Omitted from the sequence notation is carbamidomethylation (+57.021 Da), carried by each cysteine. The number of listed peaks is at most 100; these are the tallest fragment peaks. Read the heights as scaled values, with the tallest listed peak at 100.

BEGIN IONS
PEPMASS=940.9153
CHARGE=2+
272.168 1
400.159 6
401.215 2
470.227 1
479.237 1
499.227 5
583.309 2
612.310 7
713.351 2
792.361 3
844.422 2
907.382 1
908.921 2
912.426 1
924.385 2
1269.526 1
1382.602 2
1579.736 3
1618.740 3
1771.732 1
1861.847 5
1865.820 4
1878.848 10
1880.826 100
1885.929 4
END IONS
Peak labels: 272.168: y(2) +PR; 401.215: y(3) +E; 792.361: y(6) +NNY; 907.382: y(7) +N(deam); 1269.526: y(10) +TNM(ox); 1382.602: y(11) +I; 1618.740: y(13) +HV; 400.159: b(3) +FDH; 499.227: b(4) +V; 612.310: b(5) +I; 713.351: b(6) +T
Best hit: FDHVITNM(ox)N(deam)NNYEPR (high)
Modified residues: oxidation on M8 and deamidation on N9 | Formula: C80H117N23O28S | Cleavages seen: 9 of 14 | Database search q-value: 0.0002 | From protein: Complement C1q subcomponent subunit B (C1QB, P02746) | Protein positions: 142-156 | Taxon: Homo sapiens | Neutral mass: 1879.816 Da | Residues whose order the peaks leave open: F1-D2, N7-M8, N10-Y12, P14-R15

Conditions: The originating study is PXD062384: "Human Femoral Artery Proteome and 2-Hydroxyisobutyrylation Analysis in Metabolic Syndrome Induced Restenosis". Organism: Homo sapiens. The peptides result from digestion with trypsin. Acquisition was done on timsTOF Pro. Processing: isotope clusters collapsed and converted to charge 1; other peaks left as measured.